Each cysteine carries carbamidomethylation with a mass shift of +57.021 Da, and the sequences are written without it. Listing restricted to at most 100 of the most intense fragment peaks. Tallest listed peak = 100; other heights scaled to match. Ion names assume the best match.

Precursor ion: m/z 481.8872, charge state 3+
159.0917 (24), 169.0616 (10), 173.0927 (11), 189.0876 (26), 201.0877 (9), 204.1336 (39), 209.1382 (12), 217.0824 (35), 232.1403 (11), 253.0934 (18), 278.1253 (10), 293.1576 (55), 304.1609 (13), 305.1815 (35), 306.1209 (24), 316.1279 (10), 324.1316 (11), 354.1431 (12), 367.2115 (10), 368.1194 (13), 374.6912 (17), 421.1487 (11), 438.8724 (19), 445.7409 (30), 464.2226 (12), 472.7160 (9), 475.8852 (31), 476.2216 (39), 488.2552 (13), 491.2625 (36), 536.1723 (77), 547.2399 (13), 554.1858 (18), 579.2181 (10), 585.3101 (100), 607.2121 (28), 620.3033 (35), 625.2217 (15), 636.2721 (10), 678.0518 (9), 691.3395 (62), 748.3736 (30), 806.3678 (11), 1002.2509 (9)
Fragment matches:
  204.1336 y2 +GK
  305.1815 y3 +T
  491.2625 y4 +W
  620.3033 y5 +E
  691.3395 y6 +A
  445.7409 y8++ +AK
  438.8724 y12+++
  324.1316 b3 +EGH
  554.1858 b5 +DD
  625.2217 b6 +A
  169.0616 b2-H2O
  306.1209 b3-H2O
  421.1487 b4-H2O
  536.1723 b5-H2O
  607.2121 b6-H2O
  475.8852 precursor-H2O+++
  173.0927 AE-CO internal
  201.0877 AE internal
  253.0934 HD internal
  316.1279 EW internal
  368.1194 HDD internal
  159.0917 imm. W
  476.2216 precursor-H2O+++ 13C
Call: EGHDDAKAEWTGK
Probability correct: 99%
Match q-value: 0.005
Source protein: Secretory-abundant heat soluble protein 1 (SAHS1, J7MFT5)
Position in protein: 23-35
Organism: Ramazzottius varieornatus
Observed mass: 1442.640 Da
Termini: one end was not made by the enzyme

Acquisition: Species listed for the study: Ramazzottius varieornatus and Hypsibius exemplaris. Recorded for this sample: material: storage cells; treatment: starved 48 h. The proteins were cleaved with trypsin. Fragment spectra were generated by HCD and measured on Orbitrap Exploris 480.